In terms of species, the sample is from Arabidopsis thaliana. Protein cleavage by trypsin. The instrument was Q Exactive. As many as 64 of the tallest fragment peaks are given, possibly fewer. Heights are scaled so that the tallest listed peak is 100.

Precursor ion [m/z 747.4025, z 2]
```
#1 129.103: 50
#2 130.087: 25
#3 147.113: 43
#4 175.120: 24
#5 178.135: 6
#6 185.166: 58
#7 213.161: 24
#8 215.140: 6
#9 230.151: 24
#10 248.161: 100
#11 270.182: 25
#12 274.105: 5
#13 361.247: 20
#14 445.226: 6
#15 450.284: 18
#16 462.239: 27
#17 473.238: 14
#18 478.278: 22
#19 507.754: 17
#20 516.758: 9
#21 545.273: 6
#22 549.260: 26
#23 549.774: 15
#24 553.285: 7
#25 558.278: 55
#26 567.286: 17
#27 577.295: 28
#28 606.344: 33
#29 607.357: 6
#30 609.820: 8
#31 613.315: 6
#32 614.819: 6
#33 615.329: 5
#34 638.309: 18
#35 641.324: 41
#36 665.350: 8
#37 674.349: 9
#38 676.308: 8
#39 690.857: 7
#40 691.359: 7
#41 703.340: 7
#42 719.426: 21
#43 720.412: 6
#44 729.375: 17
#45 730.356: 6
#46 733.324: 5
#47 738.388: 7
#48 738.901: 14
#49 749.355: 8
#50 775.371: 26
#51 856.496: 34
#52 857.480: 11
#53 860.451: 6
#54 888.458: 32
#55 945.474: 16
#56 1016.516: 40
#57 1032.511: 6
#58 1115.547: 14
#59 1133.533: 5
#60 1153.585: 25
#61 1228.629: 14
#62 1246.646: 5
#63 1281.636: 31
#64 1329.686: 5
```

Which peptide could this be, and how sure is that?
LVGAHC[Carbamidomethyl]HLGSTITK
Assignment confidence: 0.99

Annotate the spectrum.
248.161 = y2 | 185.166 = a2 | 558.278 = b11-H2O^2 | 129.103 = y1-H2O | 147.113 = y1 | 641.324 = y12^2 | 1016.516 = y9 | 856.496 = y8 | 606.344 = y6 | 888.458 = b8 | 1281.636 = y12 | 577.295 = y10^2 | 775.371 = b7 | 270.182 = b3 | 130.087 = y1-NH3 | 1153.585 = y10 | 213.161 = b2 | 230.151 = y2-H2O | 478.278 = b5 | 719.426 = y7 | 361.247 = y3 | 638.309 = b6 | 450.284 = a5 | 567.286 = b11^2 | 507.754 = b10-H2O^2 | 945.474 = b9 | 1228.629 = b12-H2O | 473.238 = b9^2 | 1115.547 = b11-H2O | 674.349 = b13^2 | 516.758 = b10^2 | 665.350 = b13-H2O^2 | 691.359 = y13^2 13C | 690.857 = y13^2 | 738.388 = p-H2O^2 | 614.819 = b12-H2O^2 | 215.140 = TI internal | 1032.511 = b10 | 1246.646 = b12 | 1329.686 = b13-H2O